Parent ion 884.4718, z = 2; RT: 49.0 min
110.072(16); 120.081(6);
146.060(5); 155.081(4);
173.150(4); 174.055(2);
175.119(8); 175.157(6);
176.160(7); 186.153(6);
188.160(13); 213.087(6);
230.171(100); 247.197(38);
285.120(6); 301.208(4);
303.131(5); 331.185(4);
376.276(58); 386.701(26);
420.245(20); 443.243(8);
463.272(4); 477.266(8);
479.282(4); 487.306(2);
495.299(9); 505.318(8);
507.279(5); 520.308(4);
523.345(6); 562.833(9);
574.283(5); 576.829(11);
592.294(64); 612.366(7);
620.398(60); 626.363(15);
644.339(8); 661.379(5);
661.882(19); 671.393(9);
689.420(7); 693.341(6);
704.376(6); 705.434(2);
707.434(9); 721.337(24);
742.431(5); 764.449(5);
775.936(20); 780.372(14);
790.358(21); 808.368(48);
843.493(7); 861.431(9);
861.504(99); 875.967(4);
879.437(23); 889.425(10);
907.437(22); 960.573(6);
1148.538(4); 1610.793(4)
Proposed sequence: (tmt)-W(kyn)GDESVPGSPFK(tmt) (90%)
Modifications: a TMT 6/10/11-plex tag on the N-terminus, oxidation to kynurenine on W1 and a TMT 6/10/11-plex tag on K12; Elemental formula: C75[13C]8H124N16[15N]2O24; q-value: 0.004; Taxon: Mus musculus; Measured neutral mass: 1766.929 Da
Ions assigned:
110.072(16) = ?; 120.081(6) = Imm-F;
146.060(5) = ?; 155.081(4) = internal-PG;
173.150(4) = ?; 174.055(2) = ?;
175.119(8) = ?; 175.157(6) = ?;
176.160(7) = ?; 186.153(6) = ?;
188.160(13) = ?; 213.087(6) = ?;
230.171(100) = cleaved tag; 247.197(38) = ?;
285.120(6) = ?; 301.208(4) = ?;
303.131(5) = ?; 331.185(4) = ?;
376.276(58) = y1; 386.701(26) = ?;
420.245(20) = b1; 443.243(8) = ?;
463.272(4) = ?; 477.266(8) = b2;
479.282(4) = ?; 487.306(2) = ?;
495.299(9) = ?; 505.318(8) = ?;
507.279(5) = ?; 520.308(4) = ?;
523.345(6) = y2; 562.833(9) = ?;
574.283(5) = b3-18; 576.829(11) = ?;
592.294(64) = b3; 612.366(7) = ?;
620.398(60) = y3; 626.363(15) = ?;
644.339(8) = ?; 661.379(5) = ?;
661.882(19) = ?; 671.393(9) = ?;
689.420(7) = y4-18; 693.341(6) = a4;
704.376(6) = ?; 705.434(2) = ?;
707.434(9) = y4; 721.337(24) = b4;
742.431(5) = ?; 764.449(5) = y5;
775.936(20) = ?; 780.372(14) = a5;
790.358(21) = b5-18; 808.368(48) = b5;
843.493(7) = y6-18; 861.431(9) = ?;
861.504(99) = y6; 875.967(4) = ?;
879.437(23) = a6; 889.425(10) = b6-18;
907.437(22) = b6; 960.573(6) = y7;
1148.538(4) = b9; 1610.793(4) = ?

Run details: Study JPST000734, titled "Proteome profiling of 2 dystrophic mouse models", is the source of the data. The sample was prepared from Mus musculus. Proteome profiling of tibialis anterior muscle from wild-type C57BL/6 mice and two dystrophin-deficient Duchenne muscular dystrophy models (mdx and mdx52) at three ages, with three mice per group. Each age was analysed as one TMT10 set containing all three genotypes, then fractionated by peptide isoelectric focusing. The sample: strain: C57BL/6 background; material: tibialis anterior muscle; health: mixed: healthy and Duchenne muscular dystrophy models; time: 16 weeks of age; multiplexed genotypes: wild type, mdx, mdx52 (3 mice each); fraction: IEF fraction 38. Digestion enzyme: trypsin. Instrument used: Q Exactive. Fragmentation used: HCD.